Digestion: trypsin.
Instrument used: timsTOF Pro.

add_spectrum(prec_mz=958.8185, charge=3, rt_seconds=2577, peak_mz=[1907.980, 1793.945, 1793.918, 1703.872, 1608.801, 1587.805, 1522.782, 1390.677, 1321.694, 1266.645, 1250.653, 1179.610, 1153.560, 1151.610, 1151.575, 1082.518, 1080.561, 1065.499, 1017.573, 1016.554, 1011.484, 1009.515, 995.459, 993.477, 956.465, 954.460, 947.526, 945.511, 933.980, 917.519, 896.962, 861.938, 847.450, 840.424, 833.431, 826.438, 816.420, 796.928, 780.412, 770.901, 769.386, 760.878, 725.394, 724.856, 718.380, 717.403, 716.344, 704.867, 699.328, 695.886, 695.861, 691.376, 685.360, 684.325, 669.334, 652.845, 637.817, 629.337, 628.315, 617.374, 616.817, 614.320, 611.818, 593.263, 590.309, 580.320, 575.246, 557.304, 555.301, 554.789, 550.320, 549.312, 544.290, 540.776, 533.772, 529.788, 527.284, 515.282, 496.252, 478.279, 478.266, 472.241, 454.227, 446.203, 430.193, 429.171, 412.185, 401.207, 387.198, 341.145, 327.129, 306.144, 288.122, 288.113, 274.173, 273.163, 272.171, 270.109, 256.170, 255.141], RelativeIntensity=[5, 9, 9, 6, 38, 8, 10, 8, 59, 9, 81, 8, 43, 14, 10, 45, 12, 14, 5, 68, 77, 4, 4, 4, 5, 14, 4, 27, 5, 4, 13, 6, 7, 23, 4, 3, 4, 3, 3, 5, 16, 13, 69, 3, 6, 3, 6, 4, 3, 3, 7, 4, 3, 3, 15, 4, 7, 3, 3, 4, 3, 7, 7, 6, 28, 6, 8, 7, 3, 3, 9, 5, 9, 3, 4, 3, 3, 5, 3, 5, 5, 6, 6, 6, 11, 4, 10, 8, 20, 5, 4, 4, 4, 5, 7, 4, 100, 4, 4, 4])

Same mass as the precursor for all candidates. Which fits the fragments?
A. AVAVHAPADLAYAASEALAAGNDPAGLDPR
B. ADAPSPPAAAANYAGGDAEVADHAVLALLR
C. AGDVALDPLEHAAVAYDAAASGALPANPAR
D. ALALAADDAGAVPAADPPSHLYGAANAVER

Option A. Count of matched b and y ions: 24 for A, 0 for B, 2 for C and 2 for D.

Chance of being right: 0.99
Identified fragments:
255.141,y2-NH3
272.171,y2
306.144,internal-AYA
327.129,internal-NDP
341.145,internal-DPAG
387.198,y3
454.227,internal-PAGLD
478.279,b5
549.312,b6
557.304,y5
590.309,b12++
616.817,b13-H2O++
669.334,y14++
695.861,b15-H2O++
704.867,b15++
717.403,b8
724.856,y15-H2O++
725.394,y7
769.386,b16++
840.424,y8
896.962,b19++
917.519,a10
945.511,b10
954.460,y9
956.465,y20-H2O++
993.477,y10-H2O
1009.515,b22-NH3++
1011.484,y10
1016.554,b11
1065.499,y11-NH3
1082.518,y11
1153.560,y12
1179.610,b12
1250.653,b13
1266.645,y13
1321.694,b14
1608.801,b17
1703.872,b18-H2O